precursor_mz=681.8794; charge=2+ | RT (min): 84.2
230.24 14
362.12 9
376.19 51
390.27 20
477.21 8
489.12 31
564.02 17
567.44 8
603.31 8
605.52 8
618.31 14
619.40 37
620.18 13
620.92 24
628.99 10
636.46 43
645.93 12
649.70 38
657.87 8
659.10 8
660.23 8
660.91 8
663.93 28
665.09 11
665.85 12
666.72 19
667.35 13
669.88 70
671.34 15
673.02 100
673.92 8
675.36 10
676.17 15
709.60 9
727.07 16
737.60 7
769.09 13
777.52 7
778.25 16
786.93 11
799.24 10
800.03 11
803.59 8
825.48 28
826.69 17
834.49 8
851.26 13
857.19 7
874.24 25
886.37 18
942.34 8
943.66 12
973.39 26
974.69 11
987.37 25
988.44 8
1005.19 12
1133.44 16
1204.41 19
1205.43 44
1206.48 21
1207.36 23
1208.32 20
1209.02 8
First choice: (tmt)-C(cam)SSYFLK(tmt)
ID confidence: near certain
Mods: a TMT 6/10/11-plex tag on the N-terminus, carbamidomethylation on C1 and a TMT 6/10/11-plex tag on K7 | Theoretical neutral mass: 1361.7419 Da | Precursor error: +1.7 ppm | Bonds covered: 6 of 6 | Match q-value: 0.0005 | Precursor neutral mass: 1361.744 Da | Stretches of unproven order: none
Fragment matches: [(376.19, "y1"), (489.12, "y2"), (636.46, "y3"), (799.24, "y4"), (886.37, "y5"), (973.39, "y6"), (390.27, "b1"), (477.21, "b2"), (564.02, "b3"), (727.07, "b4"), (874.24, "b5"), (987.37, "b6"), (618.31, "y3-H2O"), (857.19, "b5-NH3"), (362.12, "a1"), (673.02, "parent-H2O²⁺"), (988.44, "b6 M+1")]

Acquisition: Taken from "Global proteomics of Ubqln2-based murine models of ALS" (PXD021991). Organisms in this study: Homo sapiens and Mus musculus. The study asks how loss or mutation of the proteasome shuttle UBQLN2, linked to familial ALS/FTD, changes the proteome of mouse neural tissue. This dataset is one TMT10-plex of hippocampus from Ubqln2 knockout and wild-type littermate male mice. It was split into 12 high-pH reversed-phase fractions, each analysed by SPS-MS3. Recorded for this sample: material: hippocampus; tmt channels: Ubqln2 knockout and wild type littermates mixed; method: TMT10-plex SPS-MS3, Orbitrap Fusion; fraction: 4. The digesting enzyme was trypsin. Fragmented using CID. Fragment m/z values are accurate only to about 0.5.